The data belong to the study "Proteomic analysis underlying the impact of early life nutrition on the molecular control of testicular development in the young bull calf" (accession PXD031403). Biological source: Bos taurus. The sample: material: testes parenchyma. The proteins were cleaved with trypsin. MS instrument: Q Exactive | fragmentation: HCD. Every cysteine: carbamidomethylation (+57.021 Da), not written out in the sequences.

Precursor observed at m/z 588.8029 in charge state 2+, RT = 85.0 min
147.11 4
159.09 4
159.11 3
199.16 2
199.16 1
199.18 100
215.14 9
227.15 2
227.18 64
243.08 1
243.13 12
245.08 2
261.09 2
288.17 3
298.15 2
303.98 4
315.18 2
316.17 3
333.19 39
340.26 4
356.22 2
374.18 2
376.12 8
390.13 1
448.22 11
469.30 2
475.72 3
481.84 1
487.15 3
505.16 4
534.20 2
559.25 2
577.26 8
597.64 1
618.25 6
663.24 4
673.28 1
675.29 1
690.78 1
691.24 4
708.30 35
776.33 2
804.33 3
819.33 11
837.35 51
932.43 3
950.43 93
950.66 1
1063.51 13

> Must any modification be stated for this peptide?
No modification to report.

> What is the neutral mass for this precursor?
Evaluating 2 × (m/z − 1.00728) gives 1175.591 Da.

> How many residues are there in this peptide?
The peptide has 9 residues.

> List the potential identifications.
#1 LLIEMEDWK, secure, 99%

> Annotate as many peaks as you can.
y1 147.11
imm(W) 159.09
a2 199.18
internal IE-CO 215.14
b2 227.18
internal EM-H2O 243.08
internal IE 243.13
internal ED 245.08
internal EM 261.09
y2-H2O 315.18
y2-NH3 316.17
y2 333.19
b3 340.26
internal LIE 356.22
internal IEM 374.18
internal MED 376.12
internal EME 390.13
y3 448.22
b4 469.30
y7 2+ 475.72
internal EMED 505.16
y4-H2O 559.25
y4 577.26
y5 708.30
y6-H2O 819.33
y6 837.35
y7 950.43
y8 1063.51

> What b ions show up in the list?
b2, b3 and b4.

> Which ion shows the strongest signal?
Assignment for m/z 199.18: a2, i.e. the first 2 residues (LL), charge 1+, minus CO.